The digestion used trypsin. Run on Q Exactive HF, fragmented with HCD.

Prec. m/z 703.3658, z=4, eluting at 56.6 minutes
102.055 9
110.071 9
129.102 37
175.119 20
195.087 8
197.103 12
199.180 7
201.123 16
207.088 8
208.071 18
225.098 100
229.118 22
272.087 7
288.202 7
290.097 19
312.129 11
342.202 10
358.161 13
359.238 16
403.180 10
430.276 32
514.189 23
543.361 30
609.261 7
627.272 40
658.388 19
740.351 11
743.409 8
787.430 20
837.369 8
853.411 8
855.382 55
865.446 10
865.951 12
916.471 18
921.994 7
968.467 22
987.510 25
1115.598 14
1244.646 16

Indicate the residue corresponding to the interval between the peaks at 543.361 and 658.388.
gap=115.027; residue=aspartate (D); residue mass=115.027

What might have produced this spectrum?
- SHSSDILDLLEDLKEKAEEDLAALR	0.99

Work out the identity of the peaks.
175.119 (y1 +R) | 288.202 (y2 +L) | 359.238 (y3 +A) | 430.276 (y4 +A) | 543.361 (y5 +L) | 658.388 (y6 +D) | 787.430 (y7 +E) | 916.471 (y8 +E) | 987.510 (y9 +A) | 1115.598 (y10 +K) | 1244.646 (y11 +E) | 743.409 (y13++ +LK) | 865.446 (y15++ +ED) | 921.994 (y16++ +L) | 225.098 (b2 +SH) | 312.129 (b3 +S) | 514.189 (b5 +SD) | 627.272 (b6 +I) | 740.351 (b7 +L) | 855.382 (b8 +D) | 968.467 (b9 +L) | 207.088 (b2-H2O) | 609.261 (b6-H2O) | 837.369 (b8-H2O) | 197.103 (a2) | 201.123 (int. DI-CO) | 229.118 (int. DI) | 272.087 (int. SSD-H2O) | 290.097 (int. SSD) | 342.202 (int. DIL) | 358.161 (int. LED) | 403.180 (int. SSDI) | 102.055 (Imm-E) | 110.071 (Imm-H) | 865.951 (y15++ M+1)

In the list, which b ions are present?
b2, b3, b5, b6, b7, b8 and b9.

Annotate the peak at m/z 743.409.
Peak m/z 743.409 -> y13++: the last 13 residues (LKEKAEEDLAALR), charge 2+.

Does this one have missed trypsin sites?
2 altogether: after K14 and K16.